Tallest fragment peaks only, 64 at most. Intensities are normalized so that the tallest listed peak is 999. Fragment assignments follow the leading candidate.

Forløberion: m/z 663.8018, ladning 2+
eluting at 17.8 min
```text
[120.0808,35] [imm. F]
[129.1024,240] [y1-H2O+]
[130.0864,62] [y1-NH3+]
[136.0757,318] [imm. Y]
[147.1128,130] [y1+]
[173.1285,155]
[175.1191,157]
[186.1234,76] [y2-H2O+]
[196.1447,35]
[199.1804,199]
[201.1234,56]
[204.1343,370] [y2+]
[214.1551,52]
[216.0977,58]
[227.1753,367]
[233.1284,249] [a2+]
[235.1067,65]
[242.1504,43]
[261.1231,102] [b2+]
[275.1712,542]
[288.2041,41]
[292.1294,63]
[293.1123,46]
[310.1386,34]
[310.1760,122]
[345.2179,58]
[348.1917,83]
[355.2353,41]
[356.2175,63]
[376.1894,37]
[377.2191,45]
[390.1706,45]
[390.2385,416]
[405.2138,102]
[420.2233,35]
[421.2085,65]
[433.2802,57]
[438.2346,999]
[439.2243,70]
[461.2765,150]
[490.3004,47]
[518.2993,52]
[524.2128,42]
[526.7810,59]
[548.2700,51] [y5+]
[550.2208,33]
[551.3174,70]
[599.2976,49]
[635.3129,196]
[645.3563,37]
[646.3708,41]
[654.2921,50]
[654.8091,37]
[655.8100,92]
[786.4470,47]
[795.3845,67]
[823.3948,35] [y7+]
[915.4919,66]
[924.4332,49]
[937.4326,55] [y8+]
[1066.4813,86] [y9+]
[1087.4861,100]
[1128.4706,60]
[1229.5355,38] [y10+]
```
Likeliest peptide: PYENFQNTEGK
Confidence: 99%
Mods: none | Calculated monoisotopic mass: 1325.5888 Da | Error: +0.2 ppm | Cleavages seen: 7 of 10 | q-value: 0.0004 | From protein: Receptor-interacting serine/threonine-protein kinase 1 (RIPK1, Q13546) | Residues: 425-435 | Organism: Homo sapiens | Measured neutral mass: 1325.589 Da

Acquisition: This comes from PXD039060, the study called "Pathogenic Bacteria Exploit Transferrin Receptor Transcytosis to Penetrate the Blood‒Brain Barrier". Sample organism: Homo sapiens. Experimental condition: strain: HBMEC (human brain microvascular endothelial cells). Digestion was done with trypsin. The mass spectrometer used was Q Exactive HF, with HCD as the fragmentation method.